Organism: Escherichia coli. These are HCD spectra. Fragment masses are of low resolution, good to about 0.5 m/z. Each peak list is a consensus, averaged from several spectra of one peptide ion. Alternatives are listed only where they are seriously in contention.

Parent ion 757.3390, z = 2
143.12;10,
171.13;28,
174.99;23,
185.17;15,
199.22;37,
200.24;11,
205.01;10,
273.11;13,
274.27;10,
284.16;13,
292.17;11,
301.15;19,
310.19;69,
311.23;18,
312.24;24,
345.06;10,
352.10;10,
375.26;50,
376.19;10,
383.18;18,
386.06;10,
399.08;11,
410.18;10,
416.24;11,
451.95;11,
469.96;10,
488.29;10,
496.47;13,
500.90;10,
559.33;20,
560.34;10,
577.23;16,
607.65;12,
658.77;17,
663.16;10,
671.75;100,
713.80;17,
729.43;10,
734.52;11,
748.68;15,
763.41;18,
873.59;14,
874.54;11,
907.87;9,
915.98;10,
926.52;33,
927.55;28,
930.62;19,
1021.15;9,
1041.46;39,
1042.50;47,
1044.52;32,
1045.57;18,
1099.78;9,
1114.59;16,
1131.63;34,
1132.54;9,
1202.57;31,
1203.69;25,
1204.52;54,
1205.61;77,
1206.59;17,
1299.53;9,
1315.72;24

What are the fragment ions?
375.26 y3+ +TVR, 577.23 y5+ +SD, 763.41 y6+ +W, 926.52 y7+ +Y, 1041.46 y8+ +D, 1204.52 y9+ +Y, 671.75 y10++ +H, 310.19 b3+ +TAH, 559.33 y5-H2O+, 292.17 b3-H2O+, 376.19 y3+ isotope

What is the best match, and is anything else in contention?
TAHYDYWSDTVR, 0.99

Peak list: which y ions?
y3, y5, y6, y7, y8, y9 and y10.

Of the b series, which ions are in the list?
b3.